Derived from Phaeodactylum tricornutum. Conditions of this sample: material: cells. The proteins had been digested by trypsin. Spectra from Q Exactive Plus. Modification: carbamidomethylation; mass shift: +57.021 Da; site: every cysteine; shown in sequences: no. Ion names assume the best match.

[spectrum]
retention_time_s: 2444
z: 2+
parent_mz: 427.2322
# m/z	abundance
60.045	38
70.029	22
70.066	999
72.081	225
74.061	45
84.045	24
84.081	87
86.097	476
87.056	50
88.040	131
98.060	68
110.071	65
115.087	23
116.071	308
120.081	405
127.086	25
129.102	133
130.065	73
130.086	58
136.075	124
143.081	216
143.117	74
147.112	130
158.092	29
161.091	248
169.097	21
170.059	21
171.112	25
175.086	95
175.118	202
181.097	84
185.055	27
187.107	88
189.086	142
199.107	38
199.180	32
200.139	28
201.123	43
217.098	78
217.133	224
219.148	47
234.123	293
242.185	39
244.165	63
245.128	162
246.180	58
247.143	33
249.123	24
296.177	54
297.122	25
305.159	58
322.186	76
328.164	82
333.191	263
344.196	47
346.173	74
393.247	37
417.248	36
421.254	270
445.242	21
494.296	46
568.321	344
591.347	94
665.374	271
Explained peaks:
ion	m/z
y1+	175.118
y2+	322.186
y3+	421.254
y4+	568.321
y5+	665.374
y5++	333.191
b2+	189.086
y1-NH3+	158.092
y2-NH3+	305.159
a1+	60.045
a2+	161.091
internal TP-CO	171.112
internal TP-H2O	181.097
internal TP	199.107
internal PF-CO	217.133
internal FV-CO	219.148
internal PF	245.128
internal FV	247.143
internal TPF-H2O	328.164
internal PFV	344.196
internal TPF	346.173
internal TPFV	445.242
imm. P	70.066
imm. V	72.081
imm. T	74.061
imm. F	120.081
What it could be:
  STPFVFR | confident, 99%
Elemental formula: C41H60N10O10
Monoisotopic mass: 852.4494 Da
Error: +0.5 ppm
Share of listed intensity explained: 58%
Observed mass: 852.450 Da
Residues whose order the peaks leave open: S1-T2